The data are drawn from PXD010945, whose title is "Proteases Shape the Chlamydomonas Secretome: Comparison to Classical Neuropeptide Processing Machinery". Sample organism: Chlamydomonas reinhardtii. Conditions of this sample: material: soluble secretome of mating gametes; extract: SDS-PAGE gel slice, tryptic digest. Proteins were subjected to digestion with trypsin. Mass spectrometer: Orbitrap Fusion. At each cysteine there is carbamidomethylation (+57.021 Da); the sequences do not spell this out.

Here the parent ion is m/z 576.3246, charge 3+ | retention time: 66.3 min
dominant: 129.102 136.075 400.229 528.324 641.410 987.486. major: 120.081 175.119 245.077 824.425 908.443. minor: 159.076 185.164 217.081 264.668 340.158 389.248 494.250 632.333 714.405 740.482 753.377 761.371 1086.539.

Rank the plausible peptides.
{"DAIARPEAYVLKPQR": "99%"}

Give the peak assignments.
y(1)+ = 175.12, y(3)+ = 400.23, y(4)+ = 528.32, y(4)++ = 264.67, y(5)+ = 641.41, y(6)+ = 740.48, y(12)++ = 714.41, b(7)+ = 753.38, b(8)+ = 824.43, b(9)+ = 987.49, b(9)++ = 494.25, b(10)+ = 1086.54, a(2)+ = 159.08, Y immonium = 136.08

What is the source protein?
Glutathione synthetase (CHLRE_17g708800v5, A0A2K3CPI0), residues 375 to 389.